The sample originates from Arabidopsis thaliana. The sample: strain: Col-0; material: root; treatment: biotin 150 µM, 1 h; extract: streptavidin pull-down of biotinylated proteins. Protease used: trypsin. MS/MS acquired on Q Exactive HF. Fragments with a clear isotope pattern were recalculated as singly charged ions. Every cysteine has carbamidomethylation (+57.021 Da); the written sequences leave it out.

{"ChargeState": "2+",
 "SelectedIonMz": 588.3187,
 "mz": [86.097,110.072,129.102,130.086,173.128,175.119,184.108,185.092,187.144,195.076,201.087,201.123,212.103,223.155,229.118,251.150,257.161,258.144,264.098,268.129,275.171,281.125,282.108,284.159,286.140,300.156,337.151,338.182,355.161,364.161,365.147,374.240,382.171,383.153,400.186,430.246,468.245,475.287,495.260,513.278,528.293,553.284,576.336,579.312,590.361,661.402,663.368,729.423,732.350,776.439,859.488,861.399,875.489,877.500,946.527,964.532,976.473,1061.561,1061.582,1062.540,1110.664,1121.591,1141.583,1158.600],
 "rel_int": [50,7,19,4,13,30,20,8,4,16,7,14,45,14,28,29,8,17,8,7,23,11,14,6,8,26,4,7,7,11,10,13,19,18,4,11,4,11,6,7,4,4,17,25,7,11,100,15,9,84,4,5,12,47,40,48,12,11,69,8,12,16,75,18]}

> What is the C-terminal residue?
The residue is lysine (K).

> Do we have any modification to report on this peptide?
The answer is no.

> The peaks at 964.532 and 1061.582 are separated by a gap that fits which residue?
The match is proline (P): gap 97.050, residue mass 97.053.

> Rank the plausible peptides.
NPSTISTTVQK
ID confidence: 99%

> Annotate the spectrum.
663.368 -> y6, 1061.582 -> y10, 86.097 -> imm L/I, 964.532 -> y9, 877.500 -> y8, 212.103 -> b2, 946.527 -> y9-H2O, 579.312 -> precursor-H2O^2, 275.171 -> y2, 184.108 -> a2, 382.171 -> b4-H2O, 129.102 -> y1-H2O, 383.153 -> b4-NH3, 258.144 -> y2-NH3, 576.336 -> y5, 195.076 -> b2-NH3, 201.123 -> int IS, 282.108 -> b3-NH3, 173.128 -> int IS-CO, 374.240 -> y3, 281.125 -> b3-H2O, 475.287 -> y4, 430.246 -> y8-H2O^2, 286.140 -> int PST, 185.092 -> int PS, 257.161 -> y2-H2O, 268.129 -> int PST-H2O, 495.260 -> b5-H2O, 130.086 -> y1-NH3, 400.186 -> b4, 859.488 -> y8-H2O

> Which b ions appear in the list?
b2 and b4.

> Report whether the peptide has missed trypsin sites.
No, none.

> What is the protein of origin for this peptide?
TSA1-like protein (NAI2, Q9LSB4), residues 476 to 486; it is shared, with other genes numbering 2.